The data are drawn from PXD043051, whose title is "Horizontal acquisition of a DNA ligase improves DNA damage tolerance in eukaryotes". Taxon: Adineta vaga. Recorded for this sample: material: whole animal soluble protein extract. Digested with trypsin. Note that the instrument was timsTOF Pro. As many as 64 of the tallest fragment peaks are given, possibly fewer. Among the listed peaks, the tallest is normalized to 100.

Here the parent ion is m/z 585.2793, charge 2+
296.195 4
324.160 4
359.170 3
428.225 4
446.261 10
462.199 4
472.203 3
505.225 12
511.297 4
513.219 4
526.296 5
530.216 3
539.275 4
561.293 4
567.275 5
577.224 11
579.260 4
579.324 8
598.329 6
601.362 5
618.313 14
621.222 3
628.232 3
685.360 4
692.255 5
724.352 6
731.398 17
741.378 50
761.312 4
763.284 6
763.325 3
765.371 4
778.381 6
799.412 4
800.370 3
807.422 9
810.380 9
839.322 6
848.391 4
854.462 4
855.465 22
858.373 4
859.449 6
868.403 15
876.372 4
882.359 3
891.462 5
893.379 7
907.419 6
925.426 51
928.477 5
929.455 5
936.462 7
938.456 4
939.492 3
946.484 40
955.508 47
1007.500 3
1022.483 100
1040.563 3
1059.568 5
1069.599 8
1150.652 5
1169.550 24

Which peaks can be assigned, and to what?
446.261 [y4]; 561.293 [y5]; 724.352 [y6]; 868.403 [y8]; 925.426 [y9]; 1022.483 [y10]; 359.170 [b4]; 839.322 [b8]; 907.419 [y9-H2O]; 1169.550 [parent]; 462.199 [int(PGGSY)]; 577.224 [int(PGGSYD)]

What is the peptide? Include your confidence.
FPGGSYDDAIK
Confidence: 99%
Lower-ranked matches: n/a

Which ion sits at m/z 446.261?
m/z 446.261: y4, the last 4 residues (DAIK), charge 1+.

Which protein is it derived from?
Calponin-homology (CH) domain-containing protein (IZO911_LOCUS29827, A0A814Y262, Adineta steineri), residues 26 to 36; it is shared, with other genes numbering 2.

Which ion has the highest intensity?
m/z 1022.483 is identified as y10, representing the last 10 residues (PGGSYDDAIK), charge 1+.